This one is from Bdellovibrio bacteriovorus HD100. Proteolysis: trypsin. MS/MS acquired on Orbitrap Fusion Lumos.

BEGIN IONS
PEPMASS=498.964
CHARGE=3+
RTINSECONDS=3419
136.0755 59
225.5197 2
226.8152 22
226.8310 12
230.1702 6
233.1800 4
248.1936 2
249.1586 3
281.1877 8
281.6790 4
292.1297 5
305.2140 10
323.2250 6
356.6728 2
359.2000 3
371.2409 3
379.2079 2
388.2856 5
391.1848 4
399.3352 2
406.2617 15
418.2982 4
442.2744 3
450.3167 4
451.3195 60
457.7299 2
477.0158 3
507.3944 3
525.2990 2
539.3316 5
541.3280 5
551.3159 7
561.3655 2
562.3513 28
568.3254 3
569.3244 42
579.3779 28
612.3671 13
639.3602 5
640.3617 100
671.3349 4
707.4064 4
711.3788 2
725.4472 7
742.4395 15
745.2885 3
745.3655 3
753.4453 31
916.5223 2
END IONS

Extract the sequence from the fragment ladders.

Taking the precursor at m/z 498.964 with its charge of 3+, we get a neutral mass of 1493.870 Da.

y series from the C-terminal end, starting value H2O + H+ (19.018):
y1 451.3195: +432.3017 = K(+304.21)
y2 579.3779: +128.0584 = Q
y3 742.4395: +163.0616 = Y
How far from the last y ion to MH+? 752.44 = an unassigned stretch

b ladder from the N-terminus, baseline proton = 1.007:
b1 406.2617: +405.2544 = T with the terminal +304.21
b2 569.3244: +163.0627 = Y
b3 640.3617: +71.0373 = A
b4 753.4453: +113.0836 = L/I
From: last b ion; to: whole peptide (MH+ - H2O); difference: 723.42 = an unassigned stretch

Matched to (+304.21)-TYAIYQK(+304.21), 1493.874 Da calc. The steps do not tell L from I, so the letters chosen there are not shown by the ladders.

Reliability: confident, 99%
Explained peaks:
136.0755	immonium Y
281.6790	y2-NH3^2
292.1297	int(YQ)
305.2140	tag ion
406.2617	b1
451.3195	y1
541.3280	a2
551.3159	b2-H2O
561.3655	y2-H2O
562.3513	y2-NH3
569.3244	b2
579.3779	y2
612.3671	a3
640.3617	b3
725.4472	a4
742.4395	y3
753.4453	b4